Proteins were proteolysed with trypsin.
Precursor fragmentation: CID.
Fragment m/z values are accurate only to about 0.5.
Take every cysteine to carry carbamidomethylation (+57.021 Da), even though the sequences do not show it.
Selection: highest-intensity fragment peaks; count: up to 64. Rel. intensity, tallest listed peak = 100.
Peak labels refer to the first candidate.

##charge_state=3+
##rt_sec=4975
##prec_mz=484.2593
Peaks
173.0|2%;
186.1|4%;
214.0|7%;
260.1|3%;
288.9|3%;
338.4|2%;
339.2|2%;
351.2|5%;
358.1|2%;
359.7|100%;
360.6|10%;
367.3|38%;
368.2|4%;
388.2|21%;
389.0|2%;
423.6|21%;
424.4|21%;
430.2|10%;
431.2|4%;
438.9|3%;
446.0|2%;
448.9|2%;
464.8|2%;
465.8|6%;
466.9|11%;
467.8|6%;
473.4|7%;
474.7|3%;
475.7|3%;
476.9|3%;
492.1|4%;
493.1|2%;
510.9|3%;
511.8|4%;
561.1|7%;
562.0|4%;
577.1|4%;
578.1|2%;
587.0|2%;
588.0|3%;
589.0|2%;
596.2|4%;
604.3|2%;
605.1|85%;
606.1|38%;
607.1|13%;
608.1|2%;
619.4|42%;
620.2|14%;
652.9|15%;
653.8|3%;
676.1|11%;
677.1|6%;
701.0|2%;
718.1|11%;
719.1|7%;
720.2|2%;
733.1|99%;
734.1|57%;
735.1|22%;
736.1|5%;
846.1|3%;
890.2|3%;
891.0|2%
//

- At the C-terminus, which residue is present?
  Lysine, i.e. K.

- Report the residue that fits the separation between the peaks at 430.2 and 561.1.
  A difference of 130.9 is observed; it matches methionine (M), residue mass 131.0.

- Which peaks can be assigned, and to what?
  y(2) 260.1, y(4) 430.2, y(5) 561.1, y(6) 676.1, y(6)^2 338.4, y(7) 733.1, y(7)^2 367.3, y(8) 846.1, y(8)^2 423.6, y(11)^2 619.4, b(2) 214.0, b(4) 492.1, b(5) 605.1, b(6) 718.1, b(6)^2 359.7, b(7)^2 388.2, b(8) 890.2, b(11)^2 596.2, b(12)^2 652.9, y(4) iso1 431.2, b(5) iso1 606.1, y(6) iso1 677.1, y(7) iso1 734.1

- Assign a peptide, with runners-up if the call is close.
  NVYDIIGDMGLLK (prob. 0.99)

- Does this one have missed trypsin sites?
  Missed cleavages: none.

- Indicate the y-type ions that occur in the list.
  y2, y4, y5, y6, y7, y8 and y11.

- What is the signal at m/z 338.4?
  For m/z 338.4, the assignment is y(6)^2: the last 6 residues (DMGLLK), charge 2+.

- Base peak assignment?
  That's b(6)^2 at m/z 359.7, in other words the first 6 residues (NVYDII), charge 2+.